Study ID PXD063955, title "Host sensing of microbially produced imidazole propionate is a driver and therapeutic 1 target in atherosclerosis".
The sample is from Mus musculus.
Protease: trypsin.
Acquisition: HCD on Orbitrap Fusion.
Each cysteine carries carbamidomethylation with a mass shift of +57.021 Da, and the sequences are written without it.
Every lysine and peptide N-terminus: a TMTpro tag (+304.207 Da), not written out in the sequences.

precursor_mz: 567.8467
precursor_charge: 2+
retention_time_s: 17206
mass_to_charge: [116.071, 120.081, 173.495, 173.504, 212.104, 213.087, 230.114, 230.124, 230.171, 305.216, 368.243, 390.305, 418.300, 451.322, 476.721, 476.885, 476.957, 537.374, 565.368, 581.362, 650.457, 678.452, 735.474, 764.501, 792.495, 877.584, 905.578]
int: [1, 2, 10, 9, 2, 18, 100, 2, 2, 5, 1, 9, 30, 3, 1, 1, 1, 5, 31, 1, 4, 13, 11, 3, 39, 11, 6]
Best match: LFIGGLPN
Posterior probability: 0.99
Elemental formula: C48[13C]7H88N10[15N]2O13; Precursor error: +1.7 ppm; Share of listed intensity explained: 90%; Bonds covered: 6 of 7; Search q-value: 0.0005; Protein match: Splicing factor U2AF 65 kDa subunit (U2af2, P26369)
Ions assigned:
  120.081 imm(F)
  212.104 y(2)-H2O
  213.087 y(2)-NH3
  230.114 y(2)
  305.216 intact tag
  390.305 a(1)
  418.300 b(1)
  537.374 a(2)
  565.368 b(2)
  650.457 a(3)
  678.452 b(3)
  735.474 b(4)
  764.501 a(5)
  792.495 b(5)
  877.584 a(6)
  905.578 b(6)